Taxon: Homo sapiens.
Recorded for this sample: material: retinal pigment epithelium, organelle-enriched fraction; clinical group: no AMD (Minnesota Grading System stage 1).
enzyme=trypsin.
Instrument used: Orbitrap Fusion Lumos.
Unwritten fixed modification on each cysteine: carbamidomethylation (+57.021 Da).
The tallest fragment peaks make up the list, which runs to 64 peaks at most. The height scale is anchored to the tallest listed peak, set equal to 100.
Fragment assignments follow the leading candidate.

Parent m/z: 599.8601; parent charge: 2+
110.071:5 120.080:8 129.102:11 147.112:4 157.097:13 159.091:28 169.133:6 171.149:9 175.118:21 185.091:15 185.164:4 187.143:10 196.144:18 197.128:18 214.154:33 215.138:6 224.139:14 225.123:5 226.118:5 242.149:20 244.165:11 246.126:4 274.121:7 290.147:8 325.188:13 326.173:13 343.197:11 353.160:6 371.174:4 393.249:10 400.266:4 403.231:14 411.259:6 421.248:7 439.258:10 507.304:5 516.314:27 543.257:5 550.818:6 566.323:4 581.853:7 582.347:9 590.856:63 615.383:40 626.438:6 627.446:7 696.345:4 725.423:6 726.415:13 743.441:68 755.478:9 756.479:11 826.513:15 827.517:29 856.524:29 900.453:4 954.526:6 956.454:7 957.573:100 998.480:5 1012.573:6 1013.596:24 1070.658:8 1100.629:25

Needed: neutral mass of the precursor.
1197.706 Da; that is (m/z − 1.00728) times 2.

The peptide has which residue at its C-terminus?
Arginine (R)

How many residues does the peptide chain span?
It has 10 residues.

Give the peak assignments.
* 957.573 = y8
* 743.441 = y6
* 590.856 = precursor-H2O++
* 615.383 = y5
* 214.154 = a2
* 856.524 = y7
* 516.314 = y4
* 175.118 = y1
* 242.149 = b2
* 197.128 = internal LT-H2O
* 403.231 = y3
* 224.139 = b2-H2O
* 326.173 = b3-NH3
* 325.188 = b3-H2O
* 726.415 = y6-NH3
* 343.197 = b3
* 439.258 = b4-NH3
* 187.143 = internal LT-CO
* 290.147 = y2
* 1070.658 = y9
* 215.138 = internal LT
* 225.123 = b2-NH3

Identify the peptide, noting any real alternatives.
1) QLTIQVLLDR (prob. 99%)

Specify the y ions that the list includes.
y1, y2, y3, y4, y5, y6, y7, y8 and y9.